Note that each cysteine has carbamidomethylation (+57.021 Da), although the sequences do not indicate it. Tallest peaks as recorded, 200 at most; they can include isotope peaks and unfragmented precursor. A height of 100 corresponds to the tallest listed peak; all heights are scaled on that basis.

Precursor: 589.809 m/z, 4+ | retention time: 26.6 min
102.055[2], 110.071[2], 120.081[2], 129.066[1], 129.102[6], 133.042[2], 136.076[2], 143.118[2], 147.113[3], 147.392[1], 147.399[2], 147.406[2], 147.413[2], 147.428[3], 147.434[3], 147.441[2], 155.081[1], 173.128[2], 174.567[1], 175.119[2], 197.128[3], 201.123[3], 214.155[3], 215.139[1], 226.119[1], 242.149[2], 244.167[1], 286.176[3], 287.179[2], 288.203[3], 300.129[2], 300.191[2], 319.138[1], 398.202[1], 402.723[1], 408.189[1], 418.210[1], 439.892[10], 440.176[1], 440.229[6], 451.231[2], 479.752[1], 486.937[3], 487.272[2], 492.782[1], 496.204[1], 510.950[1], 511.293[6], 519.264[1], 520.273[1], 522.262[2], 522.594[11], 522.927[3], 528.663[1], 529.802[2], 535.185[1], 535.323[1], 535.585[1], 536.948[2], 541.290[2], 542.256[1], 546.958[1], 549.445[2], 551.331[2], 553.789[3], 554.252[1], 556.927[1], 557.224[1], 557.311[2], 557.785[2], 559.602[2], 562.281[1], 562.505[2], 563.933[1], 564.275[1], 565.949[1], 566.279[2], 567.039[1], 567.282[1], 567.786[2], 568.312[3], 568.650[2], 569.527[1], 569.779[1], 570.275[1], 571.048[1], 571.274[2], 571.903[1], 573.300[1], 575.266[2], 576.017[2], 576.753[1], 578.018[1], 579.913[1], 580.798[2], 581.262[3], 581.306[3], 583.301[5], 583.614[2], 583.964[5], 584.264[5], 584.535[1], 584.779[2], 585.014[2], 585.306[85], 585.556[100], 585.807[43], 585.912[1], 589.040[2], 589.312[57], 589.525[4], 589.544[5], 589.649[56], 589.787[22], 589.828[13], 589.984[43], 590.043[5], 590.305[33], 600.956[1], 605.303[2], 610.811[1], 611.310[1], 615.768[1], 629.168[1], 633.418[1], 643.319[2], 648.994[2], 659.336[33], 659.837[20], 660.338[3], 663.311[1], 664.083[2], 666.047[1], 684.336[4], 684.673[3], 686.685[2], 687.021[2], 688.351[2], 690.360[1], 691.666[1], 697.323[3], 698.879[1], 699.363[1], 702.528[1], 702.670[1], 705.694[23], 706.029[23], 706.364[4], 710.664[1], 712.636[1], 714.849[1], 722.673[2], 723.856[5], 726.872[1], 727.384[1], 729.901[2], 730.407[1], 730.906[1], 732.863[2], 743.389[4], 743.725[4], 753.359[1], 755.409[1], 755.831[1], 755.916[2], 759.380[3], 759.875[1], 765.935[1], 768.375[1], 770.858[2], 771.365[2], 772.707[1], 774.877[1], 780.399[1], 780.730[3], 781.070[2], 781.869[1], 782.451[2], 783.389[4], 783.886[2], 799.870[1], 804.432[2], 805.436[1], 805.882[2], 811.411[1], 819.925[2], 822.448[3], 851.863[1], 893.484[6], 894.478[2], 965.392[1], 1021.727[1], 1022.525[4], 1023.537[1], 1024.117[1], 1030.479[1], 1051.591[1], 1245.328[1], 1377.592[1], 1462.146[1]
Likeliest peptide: QLGLRPSSAEPNYNQRQELR (prob. 0.99)
Modifications: none | Molecular formula: C99H162N34O33 | Monoisotopic mass: 2355.2044 Da | Neutral mass: 2355.207 Da | Residues the ladder does not order: R5-S8, Y13-E18
Assigned peaks:
m/z 175.119: y1
m/z 288.203: y2
m/z 553.789: y8²⁺
m/z 610.811: y9²⁺
m/z 659.336: y10²⁺
m/z 439.892: y10³⁺
m/z 723.856: y11²⁺
m/z 759.380: y12²⁺
m/z 648.994: y16³⁺
m/z 686.685: y17³⁺
m/z 705.694: y18³⁺
m/z 743.389: y19³⁺
m/z 242.149: b2
m/z 714.849: y11-H2O²⁺
m/z 551.331: b5-NH3
m/z 822.448: b8-NH3
m/z 893.484: b9-NH3
m/z 1022.525: b10-NH3
m/z 214.155: a2
m/z 585.306: p-H2O⁴⁺
m/z 585.556: p-NH3⁴⁺
m/z 102.055: immonium E
m/z 136.076: immonium Y
m/z 440.229: y10³⁺ 13C
m/z 585.807: p-NH3⁴⁺ 13C
m/z 611.310: y9²⁺ 13C
m/z 659.837: y10²⁺ 13C
m/z 660.338: y10²⁺ 13C2
m/z 687.021: y17³⁺ 13C
m/z 706.029: y18³⁺ 13C
m/z 706.364: y18³⁺ 13C2
m/z 743.725: y19³⁺ 13C
m/z 759.875: y12²⁺ 13C
m/z 1023.537: b10-NH3 13C

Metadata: Sample details: run type: standard. MS2 fragmentation method: HCD. The peptides are synthetic standards.